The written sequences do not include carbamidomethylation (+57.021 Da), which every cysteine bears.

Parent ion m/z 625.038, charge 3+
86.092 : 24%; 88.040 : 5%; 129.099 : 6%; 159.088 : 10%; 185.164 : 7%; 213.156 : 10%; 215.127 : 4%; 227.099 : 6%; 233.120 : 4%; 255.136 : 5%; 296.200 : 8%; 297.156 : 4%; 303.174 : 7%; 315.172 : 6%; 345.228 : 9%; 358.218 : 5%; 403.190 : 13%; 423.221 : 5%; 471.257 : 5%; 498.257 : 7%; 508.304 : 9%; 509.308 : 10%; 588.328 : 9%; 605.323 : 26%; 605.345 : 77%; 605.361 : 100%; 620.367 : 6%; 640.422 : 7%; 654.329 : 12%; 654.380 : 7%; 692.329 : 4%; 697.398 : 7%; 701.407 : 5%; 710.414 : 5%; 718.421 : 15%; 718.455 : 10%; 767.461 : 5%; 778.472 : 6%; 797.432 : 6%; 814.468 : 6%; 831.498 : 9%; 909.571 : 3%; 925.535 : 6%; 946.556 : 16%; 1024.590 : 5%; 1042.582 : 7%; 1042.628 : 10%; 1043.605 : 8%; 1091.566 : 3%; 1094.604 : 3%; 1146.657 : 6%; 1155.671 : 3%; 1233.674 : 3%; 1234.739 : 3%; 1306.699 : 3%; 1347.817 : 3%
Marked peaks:
| m/z | ion |
|---|---|
| 345.228 | y3 +GLR |
| 605.345 | y5 +PY |
| 303.174 | y5^2 |
| 718.421 | y6 +L |
| 831.498 | y7 +L |
| 1146.657 | y10 +SLD |
| 1233.674 | y11 +S |
| 213.156 | b2 +VL |
| 814.468 | b8 |
| 1042.582 | b10 +LD |
| 1155.671 | b11 +L |
| 701.407 | y6-17 |
| 509.308 | b5-18 |
| 710.414 | b7-17 |
| 797.432 | b8-17 |
| 185.164 | a2 |
| 88.040 | imm D |
ID: VLNSIISSLDLLPYGLR
Est. probability: 0.99
Molecular formula: C86H145N21O25
Theoretical neutral mass: 1872.0720 Da
Matched intensity: 33%
Backbone bonds with an ion: 8 of 16
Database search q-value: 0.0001
From protein: Ras GTPase-activating-like protein IQGAP2 (IQGAP2, Q13576)
Residues: 1058-1074
Organism: Homo sapiens
Neutral mass: 1872.092 Da
Residues the ladder does not order: V1-L2, N3-I6, L9-D10, P13-Y14, G15-R17

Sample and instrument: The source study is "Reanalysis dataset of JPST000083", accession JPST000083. Organism: Homo sapiens. Experimental condition: strain: 414C2 induced pluripotent stem cell line; material: cells. The digest was prepared with trypsin. Data acquired on TripleTOF 5600.